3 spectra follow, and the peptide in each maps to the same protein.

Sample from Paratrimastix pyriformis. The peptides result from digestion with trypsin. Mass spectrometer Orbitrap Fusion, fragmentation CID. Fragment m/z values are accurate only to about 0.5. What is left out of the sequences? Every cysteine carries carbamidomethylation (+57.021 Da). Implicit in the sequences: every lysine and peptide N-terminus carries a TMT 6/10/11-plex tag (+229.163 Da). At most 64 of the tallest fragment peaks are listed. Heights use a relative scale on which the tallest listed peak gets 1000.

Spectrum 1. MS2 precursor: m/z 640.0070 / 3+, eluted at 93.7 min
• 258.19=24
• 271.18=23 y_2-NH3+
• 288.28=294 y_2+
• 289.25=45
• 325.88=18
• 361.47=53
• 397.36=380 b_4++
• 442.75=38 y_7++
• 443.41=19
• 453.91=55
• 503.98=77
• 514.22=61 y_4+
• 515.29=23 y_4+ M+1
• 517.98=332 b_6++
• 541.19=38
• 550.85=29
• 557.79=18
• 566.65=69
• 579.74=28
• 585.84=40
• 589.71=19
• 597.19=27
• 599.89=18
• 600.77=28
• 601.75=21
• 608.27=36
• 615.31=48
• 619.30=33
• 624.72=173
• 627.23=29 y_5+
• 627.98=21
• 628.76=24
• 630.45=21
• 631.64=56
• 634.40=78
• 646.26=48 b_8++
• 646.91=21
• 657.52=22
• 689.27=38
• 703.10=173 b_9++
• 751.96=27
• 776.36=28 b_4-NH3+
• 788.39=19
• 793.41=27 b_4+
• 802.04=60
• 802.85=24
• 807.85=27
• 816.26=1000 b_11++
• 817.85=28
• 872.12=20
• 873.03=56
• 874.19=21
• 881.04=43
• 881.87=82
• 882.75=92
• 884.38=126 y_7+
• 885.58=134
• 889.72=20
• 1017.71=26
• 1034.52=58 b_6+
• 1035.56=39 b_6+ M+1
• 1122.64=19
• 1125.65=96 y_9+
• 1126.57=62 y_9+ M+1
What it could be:
  YREDLQPCLPELR (confidence 99%)

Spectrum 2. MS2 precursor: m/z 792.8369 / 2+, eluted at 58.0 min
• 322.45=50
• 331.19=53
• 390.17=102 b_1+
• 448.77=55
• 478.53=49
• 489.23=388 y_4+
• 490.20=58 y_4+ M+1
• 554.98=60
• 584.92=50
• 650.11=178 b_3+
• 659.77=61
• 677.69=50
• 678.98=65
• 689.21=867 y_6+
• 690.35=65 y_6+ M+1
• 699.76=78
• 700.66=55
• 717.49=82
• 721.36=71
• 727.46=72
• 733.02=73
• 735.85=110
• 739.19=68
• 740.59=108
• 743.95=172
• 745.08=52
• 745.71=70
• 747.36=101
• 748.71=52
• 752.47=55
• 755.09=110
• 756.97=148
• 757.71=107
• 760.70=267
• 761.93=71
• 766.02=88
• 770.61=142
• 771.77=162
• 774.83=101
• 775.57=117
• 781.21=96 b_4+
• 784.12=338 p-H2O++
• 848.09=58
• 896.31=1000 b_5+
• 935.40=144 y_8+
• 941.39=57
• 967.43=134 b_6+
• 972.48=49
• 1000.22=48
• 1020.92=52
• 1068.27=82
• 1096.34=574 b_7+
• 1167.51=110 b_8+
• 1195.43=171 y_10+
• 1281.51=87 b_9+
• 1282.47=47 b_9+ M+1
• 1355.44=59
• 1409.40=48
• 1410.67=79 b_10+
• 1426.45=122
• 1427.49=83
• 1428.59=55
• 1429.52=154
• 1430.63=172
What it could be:
  CMEMDAEANER (confidence 99%)

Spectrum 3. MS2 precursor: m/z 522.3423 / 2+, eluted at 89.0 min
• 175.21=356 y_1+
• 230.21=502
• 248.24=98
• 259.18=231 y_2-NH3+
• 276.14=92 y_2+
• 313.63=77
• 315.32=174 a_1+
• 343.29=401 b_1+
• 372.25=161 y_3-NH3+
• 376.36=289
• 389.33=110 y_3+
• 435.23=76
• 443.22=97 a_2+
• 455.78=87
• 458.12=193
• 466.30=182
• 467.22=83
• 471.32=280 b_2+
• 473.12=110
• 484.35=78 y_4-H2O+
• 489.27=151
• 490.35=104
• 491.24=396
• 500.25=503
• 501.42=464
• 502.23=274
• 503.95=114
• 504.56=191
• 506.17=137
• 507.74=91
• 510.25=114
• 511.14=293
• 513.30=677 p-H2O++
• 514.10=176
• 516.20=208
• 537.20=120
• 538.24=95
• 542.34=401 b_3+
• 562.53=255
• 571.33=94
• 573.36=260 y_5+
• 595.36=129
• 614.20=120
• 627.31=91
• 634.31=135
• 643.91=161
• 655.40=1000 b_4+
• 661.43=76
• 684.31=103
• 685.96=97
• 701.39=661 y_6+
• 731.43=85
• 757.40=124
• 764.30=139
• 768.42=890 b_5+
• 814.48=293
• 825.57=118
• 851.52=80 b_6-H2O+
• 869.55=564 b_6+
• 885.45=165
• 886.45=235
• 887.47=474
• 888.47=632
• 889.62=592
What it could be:
  LQAILTR (confidence 99%)

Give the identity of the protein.
Nuclear cap-binding protein subunit 1 (PAPYR_10227, A0ABQ8U6I2).

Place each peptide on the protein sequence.
LQAILTR (181-187), CMEMDAEANER (403-413), YREDLQPCLPELR (726-738).

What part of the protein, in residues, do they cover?
Residues covered: 31; residues in the protein: 766; coverage: 4%.